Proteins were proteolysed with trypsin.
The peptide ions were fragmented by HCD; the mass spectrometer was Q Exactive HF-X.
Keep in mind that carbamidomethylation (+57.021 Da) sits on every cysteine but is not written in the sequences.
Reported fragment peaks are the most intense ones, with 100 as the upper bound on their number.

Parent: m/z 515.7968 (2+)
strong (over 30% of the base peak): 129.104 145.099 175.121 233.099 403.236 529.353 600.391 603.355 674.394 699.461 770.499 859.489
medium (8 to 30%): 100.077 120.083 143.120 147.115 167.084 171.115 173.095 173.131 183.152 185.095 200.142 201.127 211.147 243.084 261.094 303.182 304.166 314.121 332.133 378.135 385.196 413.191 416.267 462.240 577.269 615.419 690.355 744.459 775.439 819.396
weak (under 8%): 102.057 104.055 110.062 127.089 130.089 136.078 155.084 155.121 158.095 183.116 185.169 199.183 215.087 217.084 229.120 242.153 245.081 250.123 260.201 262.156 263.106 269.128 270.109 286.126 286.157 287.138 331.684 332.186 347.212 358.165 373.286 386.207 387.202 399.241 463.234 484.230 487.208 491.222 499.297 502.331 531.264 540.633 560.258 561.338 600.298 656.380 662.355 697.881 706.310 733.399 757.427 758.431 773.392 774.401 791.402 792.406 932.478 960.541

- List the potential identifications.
  EMAVALLQR (firm)

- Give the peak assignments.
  {"600.391": "y5", "770.499": "y7", "175.121": "y1", "529.353": "y4", "233.099": "a2", "699.461": "y6", "416.267": "y3", "261.094": "b2", "314.121": "b3-H2O", "413.191": "b4-H2O", "332.133": "b3", "303.182": "y2", "243.084": "b2-H2O", "484.230": "b5-H2O", "286.157": "y2-NH3", "242.153": "int AVA", "102.057": "a1", "104.055": "imm(M)", "158.095": "y1-NH3", "399.241": "y3-NH3"}

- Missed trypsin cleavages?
  It has none.